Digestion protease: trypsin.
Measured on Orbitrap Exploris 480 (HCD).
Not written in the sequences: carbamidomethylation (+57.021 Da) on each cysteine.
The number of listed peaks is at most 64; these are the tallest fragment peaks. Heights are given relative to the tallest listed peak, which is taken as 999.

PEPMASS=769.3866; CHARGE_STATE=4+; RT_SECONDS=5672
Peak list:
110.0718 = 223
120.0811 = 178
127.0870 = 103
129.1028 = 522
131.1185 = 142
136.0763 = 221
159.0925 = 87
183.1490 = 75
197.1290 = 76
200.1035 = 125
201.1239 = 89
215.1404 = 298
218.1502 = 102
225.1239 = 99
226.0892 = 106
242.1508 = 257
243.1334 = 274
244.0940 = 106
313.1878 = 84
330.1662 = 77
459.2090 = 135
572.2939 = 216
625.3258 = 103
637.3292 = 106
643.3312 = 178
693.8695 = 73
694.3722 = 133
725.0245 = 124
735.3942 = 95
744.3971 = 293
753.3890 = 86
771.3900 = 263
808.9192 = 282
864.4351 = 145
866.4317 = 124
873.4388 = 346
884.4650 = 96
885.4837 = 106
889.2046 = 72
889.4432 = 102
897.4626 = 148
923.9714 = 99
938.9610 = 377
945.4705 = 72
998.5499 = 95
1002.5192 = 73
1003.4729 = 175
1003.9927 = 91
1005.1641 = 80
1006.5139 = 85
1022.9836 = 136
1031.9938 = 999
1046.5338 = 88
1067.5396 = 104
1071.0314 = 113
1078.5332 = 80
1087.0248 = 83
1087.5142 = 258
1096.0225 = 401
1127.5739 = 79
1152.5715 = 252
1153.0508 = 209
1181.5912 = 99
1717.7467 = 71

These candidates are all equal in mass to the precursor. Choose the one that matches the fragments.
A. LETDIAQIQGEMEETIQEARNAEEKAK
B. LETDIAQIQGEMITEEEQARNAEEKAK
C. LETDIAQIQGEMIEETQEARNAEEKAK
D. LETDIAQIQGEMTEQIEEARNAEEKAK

A, that is, LETDIAQIQGEMEETIQEARNAEEKAK.

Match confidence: 0.99
What each peak is:
129.10: y1-H2O
200.10: int. AQ
201.12: y2-NH3
215.14: a2
218.15: y2
225.12: b2-H2O
242.15: int. QI
243.13: b2
313.19: int. IAQ
330.17: int. TDI
459.21: b4
572.29: b5
625.33: b6-H2O
637.33: y11²⁺
643.33: b6
693.87: y12²⁺
735.39: y13-H2O²⁺
744.40: y13²⁺
771.39: b7
808.92: y14²⁺
864.44: y15-H2O²⁺
873.44: y15²⁺
884.47: b8
938.96: y16²⁺
998.55: y9-H2O
1003.47: y17²⁺
1022.98: y18-H2O²⁺
1031.99: y18²⁺
1087.02: y19-H2O²⁺
1087.51: y19-NH3²⁺
1096.02: y19²⁺
1127.57: y10-H2O
1152.57: y20²⁺